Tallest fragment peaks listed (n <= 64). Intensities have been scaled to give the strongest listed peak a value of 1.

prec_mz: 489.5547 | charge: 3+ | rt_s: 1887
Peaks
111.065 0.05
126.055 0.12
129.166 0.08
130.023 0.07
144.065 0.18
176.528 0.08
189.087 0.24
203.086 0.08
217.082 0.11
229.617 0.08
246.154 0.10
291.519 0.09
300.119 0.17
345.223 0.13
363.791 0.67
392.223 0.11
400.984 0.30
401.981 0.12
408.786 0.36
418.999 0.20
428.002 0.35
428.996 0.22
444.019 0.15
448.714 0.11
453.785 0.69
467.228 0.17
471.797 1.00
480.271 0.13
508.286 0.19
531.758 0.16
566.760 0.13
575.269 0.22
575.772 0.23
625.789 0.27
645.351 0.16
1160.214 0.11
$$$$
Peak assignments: 246.15 (y2 +AR), 345.22 (y3 +V), 508.29 (y4 +Y), 645.35 (y5 +H), 467.23 (y8 2+ +SSN), 531.76 (y9 2+ +E), 575.27 (y10 2+ +S), 625.79 (y11 2+ +T), 217.08 (b2 +DT), 566.76 (y10-NH3 2+), 300.12 (b3-H2O), 189.09 (a2), 575.77 (y10 2+ M+1)
First choice: DTTSESSNHYVAR
Est. probability: 99%
Elemental formula: C59H91N19O25
Calculated mass: 1465.6433 Da
Error: -0.7 ppm
Precursor neutral mass: 1465.642 Da

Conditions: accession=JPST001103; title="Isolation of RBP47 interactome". Biological source: Arabidopsis thaliana. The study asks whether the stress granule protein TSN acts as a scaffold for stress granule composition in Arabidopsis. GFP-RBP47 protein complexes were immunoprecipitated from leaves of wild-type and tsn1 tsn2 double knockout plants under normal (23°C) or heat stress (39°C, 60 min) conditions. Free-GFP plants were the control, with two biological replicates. Experimental condition: material: leaf; extract: anti-GFP immunoprecipitate, on-bead tryptic digest. The digestion used trypsin. The instrument was LTQ Orbitrap.